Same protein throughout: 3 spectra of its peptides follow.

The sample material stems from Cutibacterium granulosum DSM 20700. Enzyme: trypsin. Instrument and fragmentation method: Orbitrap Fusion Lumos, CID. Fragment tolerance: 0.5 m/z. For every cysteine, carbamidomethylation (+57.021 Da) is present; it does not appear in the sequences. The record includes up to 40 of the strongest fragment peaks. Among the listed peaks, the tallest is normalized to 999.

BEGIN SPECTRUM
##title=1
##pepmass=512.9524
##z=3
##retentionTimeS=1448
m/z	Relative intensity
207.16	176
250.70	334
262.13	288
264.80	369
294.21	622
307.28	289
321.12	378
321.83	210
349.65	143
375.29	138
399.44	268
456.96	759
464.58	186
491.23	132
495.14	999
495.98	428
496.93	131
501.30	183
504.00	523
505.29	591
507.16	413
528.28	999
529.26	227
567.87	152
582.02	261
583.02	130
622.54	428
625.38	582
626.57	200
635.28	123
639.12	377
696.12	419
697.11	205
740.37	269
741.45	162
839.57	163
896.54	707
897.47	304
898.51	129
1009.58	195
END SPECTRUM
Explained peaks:
mz,ion
262.13,y2
264.80,b4²⁺
294.21,b2
321.12,b5²⁺
349.65,b6²⁺
375.29,y3
399.44,b7²⁺
456.96,b8²⁺
464.58,b12³⁺
505.29,y9²⁺
507.16,prec-H2O³⁺
528.28,b4
529.26,b4 13C
582.02,b10²⁺
622.54,y11²⁺
625.38,y5
626.57,y5 13C
696.12,b12²⁺
740.37,y6
741.45,y6 13C
839.57,y7
896.54,y8
897.47,y8 13C
1009.58,y9
Peptide: RHPHLGVDLHIDK
ID confidence: 99%

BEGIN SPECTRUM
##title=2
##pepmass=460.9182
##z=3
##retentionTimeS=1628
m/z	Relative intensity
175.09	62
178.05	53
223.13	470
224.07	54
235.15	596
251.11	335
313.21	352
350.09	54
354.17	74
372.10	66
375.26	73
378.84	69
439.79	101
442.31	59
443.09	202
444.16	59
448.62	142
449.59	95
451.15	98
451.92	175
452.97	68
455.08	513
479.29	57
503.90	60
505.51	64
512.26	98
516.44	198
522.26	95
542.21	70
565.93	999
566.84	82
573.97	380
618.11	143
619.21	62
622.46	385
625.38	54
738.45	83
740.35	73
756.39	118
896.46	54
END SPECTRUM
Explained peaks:
mz,ion
235.15,b2
313.21,y5²⁺
354.17,b3-H2O
372.10,b3
375.26,y3
378.84,b7²⁺
439.79,y8-H2O²⁺
448.62,y8²⁺
455.08,prec-H2O³⁺
503.90,b9²⁺
505.51,y9²⁺
512.26,y4
542.21,b5
573.97,y10²⁺
618.11,b11²⁺
622.46,y11²⁺
625.38,y5
738.45,b7-H2O
740.35,y6
756.39,b7
896.46,y8
Peptide: HPHLGVDLHIDK
ID confidence: 99%

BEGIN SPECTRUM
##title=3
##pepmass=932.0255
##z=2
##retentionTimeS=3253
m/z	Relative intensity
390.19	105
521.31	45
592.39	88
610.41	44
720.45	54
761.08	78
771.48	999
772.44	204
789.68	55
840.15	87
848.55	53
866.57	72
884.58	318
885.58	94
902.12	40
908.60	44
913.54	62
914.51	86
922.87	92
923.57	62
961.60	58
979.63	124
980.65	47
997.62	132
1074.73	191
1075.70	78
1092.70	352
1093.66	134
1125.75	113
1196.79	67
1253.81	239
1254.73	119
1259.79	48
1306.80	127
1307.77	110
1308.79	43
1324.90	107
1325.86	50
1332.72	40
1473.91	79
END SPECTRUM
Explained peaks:
mz,ion
390.19,y4
521.31,b6-H2O
592.39,b7-H2O
610.41,b7
720.45,b9-H2O
761.08,y16²⁺
771.48,y8
772.44,y8 13C
789.68,y17²⁺
840.15,y18²⁺
848.55,b10-H2O
884.58,y9
885.58,y9 13C
922.87,prec-H2O²⁺
961.60,b11-H2O
979.63,b11
997.62,y10
1074.73,b12-H2O
1092.70,b12
1093.66,b12 13C
1125.75,y11
1196.79,y12
1253.81,y13
1254.73,y13 13C
1306.80,y14-H2O
1324.90,y14
1325.86,y14 13C
1473.91,b16
Peptide: IATGPVAGAQLLPNAVGSAR
ID confidence: 99%

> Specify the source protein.
4-diphosphocytidyl-2-C-methyl-D-erythritol kinase (ispE, U1GE39).

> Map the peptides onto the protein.
RHPHLGVDLHIDK (90-102), HPHLGVDLHIDK (91-102), IATGPVAGAQLLPNAVGSAR (293-312).

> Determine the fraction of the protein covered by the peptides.
A total of 33 of 319 residues (10%).